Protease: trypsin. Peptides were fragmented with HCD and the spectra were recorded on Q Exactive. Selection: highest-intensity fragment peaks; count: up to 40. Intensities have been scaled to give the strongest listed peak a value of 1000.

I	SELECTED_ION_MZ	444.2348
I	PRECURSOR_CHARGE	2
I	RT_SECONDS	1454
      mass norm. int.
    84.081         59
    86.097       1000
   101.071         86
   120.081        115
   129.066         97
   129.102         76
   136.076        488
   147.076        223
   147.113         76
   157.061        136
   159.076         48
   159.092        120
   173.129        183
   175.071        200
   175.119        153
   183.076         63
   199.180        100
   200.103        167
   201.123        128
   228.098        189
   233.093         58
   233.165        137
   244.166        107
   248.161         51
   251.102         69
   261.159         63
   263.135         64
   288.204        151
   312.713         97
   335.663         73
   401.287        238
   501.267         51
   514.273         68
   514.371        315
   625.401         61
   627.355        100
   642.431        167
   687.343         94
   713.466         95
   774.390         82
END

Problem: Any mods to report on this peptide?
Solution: None.

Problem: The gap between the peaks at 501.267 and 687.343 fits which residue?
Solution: Gap of 186.076 observed, consistent with residue mass 186.079 for tryptophan (W).

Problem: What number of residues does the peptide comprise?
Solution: 7 amino acid residues.

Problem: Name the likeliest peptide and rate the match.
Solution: LSWEQPK
Assignment confidence: almost certain
Other contenders: none close

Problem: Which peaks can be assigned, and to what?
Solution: {"immonium L/I": 86.097, "a2": 173.129, "b2": 201.123, "immonium W": 159.092, "y2": 244.166, "y5": 687.343, "immonium Q": 101.071, "y1-H2O": 129.102, "y1": 147.113, "y5-NH3²⁺": 335.663, "immonium K-NH3": 84.081, "y4": 501.267}
Likely also present: SSAQIILR/2 at m/z 444.27, with b2 175.071, y1 175.119, y2 288.204, y3 401.287, y4 514.371, y5 642.431, y6 713.466